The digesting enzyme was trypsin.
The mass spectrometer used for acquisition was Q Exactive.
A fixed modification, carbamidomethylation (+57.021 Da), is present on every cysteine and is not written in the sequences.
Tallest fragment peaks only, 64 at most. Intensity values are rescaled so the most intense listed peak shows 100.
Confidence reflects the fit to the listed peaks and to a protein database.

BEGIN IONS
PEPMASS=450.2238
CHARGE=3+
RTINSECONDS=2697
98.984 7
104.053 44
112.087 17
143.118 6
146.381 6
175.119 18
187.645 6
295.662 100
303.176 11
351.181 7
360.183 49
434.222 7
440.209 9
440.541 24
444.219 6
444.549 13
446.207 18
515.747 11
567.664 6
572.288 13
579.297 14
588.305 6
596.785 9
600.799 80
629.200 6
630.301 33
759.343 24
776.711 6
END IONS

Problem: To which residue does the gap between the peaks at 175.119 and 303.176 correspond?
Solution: The spacing comes out at 128.057. That corresponds to glutamine (Q), residue mass 128.059.

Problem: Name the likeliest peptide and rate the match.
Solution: {"MGLRGDEMRQR": 0.99}

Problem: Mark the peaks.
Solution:
175.12: y1 +R
303.18: y2 +Q
295.66: y4++ +MR
360.18: y5++ +E
446.21: y7++ +GD
630.30: b6
759.34: b7 +E
351.18: y5-H2O++
515.75: y8-NH3++
572.29: y9-NH3++
600.80: y10-NH3++
444.22: precursor-H2O+++
444.55: precursor-NH3+++
104.05: imm(M)
112.09: imm(R-NH3)

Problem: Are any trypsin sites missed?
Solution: 2 found, after R4 and R9.